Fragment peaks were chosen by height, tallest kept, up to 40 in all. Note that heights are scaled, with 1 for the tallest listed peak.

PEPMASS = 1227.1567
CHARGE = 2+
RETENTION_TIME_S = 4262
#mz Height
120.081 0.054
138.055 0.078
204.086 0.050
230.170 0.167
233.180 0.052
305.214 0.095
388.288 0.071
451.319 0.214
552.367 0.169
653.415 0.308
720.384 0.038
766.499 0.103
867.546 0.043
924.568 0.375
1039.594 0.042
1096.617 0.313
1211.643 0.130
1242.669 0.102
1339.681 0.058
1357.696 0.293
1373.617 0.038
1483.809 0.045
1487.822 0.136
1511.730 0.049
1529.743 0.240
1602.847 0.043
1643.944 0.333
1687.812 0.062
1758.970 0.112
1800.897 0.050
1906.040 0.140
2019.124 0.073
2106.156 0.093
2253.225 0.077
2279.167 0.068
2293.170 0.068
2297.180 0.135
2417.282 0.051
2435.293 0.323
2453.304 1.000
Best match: EAFSLFDK[+304.2071]DGDGTITTK[+304.2071], probability 99%
Modifications: a TMTpro tag on K8 and a TMTpro tag on K17 | Calculated monoisotopic mass: 2452.2983 Da | Mass error: +0.2 ppm | Bond coverage: 15 of 16 | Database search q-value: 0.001 | Neutral mass: 2452.299 Da | Residues the ladder does not order: E1-A2
Fragment matches: p at 2453.304; y6 at 924.568; y10 at 1643.944; y8 at 1096.617; y3 at 653.415; b9 at 1357.696; b11 at 1529.743; y1 at 451.319; y2 at 552.367; y12 at 1906.040; y9 at 1211.643; y11 at 1758.970; y4 at 766.499; b8 at 1242.669; tag ion at 305.214; y14 at 2106.156; y15 at 2253.225; y13 at 2019.124; b13 at 1687.812; b9-H2O at 1339.681; imm(F) at 120.081; b14 at 1800.897; b11-H2O at 1511.730; y5 at 867.546; y7 at 1039.594; internal-DK[+304.2071]DG at 720.384

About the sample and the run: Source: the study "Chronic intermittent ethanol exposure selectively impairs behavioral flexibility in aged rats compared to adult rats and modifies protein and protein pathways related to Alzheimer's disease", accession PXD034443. The biological material was derived from Rattus norvegicus. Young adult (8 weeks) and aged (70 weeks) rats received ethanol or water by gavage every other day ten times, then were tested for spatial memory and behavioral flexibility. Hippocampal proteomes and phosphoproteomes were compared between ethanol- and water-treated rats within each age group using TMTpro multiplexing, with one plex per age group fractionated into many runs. Experimental condition: material: hippocampus; time: aged (70 weeks old at start); tmt mix: ethanol gavage and water gavage rats; fraction: 24. Protease: trypsin. Instrument for these spectra: Q Exactive HF.